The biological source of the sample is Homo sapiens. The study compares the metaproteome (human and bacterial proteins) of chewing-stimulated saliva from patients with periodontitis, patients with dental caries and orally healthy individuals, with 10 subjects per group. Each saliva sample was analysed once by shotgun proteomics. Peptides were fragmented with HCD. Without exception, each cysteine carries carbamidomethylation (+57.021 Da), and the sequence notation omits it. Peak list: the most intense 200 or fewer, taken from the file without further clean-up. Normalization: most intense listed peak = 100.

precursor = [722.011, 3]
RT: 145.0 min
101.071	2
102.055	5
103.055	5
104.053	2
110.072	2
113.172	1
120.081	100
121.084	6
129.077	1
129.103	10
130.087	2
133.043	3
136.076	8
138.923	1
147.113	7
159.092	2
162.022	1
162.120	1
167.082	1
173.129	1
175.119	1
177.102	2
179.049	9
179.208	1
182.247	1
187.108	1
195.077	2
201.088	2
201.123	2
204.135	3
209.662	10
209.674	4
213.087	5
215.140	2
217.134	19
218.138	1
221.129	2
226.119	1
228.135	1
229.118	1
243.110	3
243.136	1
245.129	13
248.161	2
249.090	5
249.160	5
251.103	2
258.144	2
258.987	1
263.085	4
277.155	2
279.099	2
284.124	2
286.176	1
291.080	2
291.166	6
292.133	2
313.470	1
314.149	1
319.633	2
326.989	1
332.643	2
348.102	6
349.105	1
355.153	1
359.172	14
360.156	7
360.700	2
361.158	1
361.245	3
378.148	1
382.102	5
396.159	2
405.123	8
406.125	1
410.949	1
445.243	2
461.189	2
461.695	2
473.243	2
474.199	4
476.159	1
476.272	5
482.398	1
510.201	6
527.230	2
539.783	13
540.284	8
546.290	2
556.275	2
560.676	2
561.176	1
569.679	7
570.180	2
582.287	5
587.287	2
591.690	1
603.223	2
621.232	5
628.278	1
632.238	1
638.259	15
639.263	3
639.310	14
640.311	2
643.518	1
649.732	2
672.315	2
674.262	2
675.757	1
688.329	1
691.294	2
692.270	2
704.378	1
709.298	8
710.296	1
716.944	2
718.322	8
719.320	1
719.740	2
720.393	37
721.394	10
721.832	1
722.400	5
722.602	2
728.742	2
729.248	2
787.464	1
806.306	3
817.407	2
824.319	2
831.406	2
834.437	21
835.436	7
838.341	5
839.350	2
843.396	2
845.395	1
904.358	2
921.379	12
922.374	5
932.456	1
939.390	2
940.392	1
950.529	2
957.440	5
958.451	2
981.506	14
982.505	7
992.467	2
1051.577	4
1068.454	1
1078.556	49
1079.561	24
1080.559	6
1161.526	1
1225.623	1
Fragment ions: y1 +K 147.113, y2 +T 248.161, y3 +L 361.245, y4 +D 476.272, y6 +PF 720.393, y6^2+ 360.700, y7 +N 834.437, y8 +F 981.506, y9 +P 1078.556, y9^2+ 539.783, y10 +F 1225.623, y16^3+ 639.310, b2 +M(ox)T 249.090, b3 +F 396.159, b4 +N 510.201, b5 +Q 638.259, b6 +A 709.298, b7 +E 838.341, b8 +T 939.390, y1-18 129.103, y1-17 130.087, y7-17 817.407, b3-18 378.148, b5-17 621.232, b6-18 691.294, b6-17 692.270, b8-18 921.379, b9-18 1068.454, internal AE 201.088, internal DL-28 201.123, internal LT 215.140, internal FP-28 217.134, internal DL 229.118, internal NQ 243.110, internal FP 245.129, internal PFN 359.172, internal PFD 360.156, internal PFDL 473.243, internal NPFD 474.199, internal PFNPFD 718.322, imm. Q 101.071, imm. E 102.055, imm. M 104.053, imm. F 120.081, imm. F isotope 121.084, internal FP-28 isotope 218.138, internal PFD isotope 361.158, y9^2+ isotope 540.284, b5 isotope 639.263, b6 isotope 710.296, internal PFNPFD isotope 719.320, y6 isotope 721.394, y6 2nd isotope 722.400, y7 isotope 835.436, b7 isotope 839.350, b8-18 isotope 922.374, b8 isotope 940.392, y8 isotope 982.505, y9 isotope 1079.561, y9 2nd isotope 1080.559
First choice: M(ox)TFNQAETFPFNPFDLTK - 99%
Elemental formula: C100H142N22O30S
Calculated monoisotopic mass: 2162.9983 Da
Explained intensity: 70%
Protein: Catalase (CAT, P04040)
Neutral mass: 2163.011 Da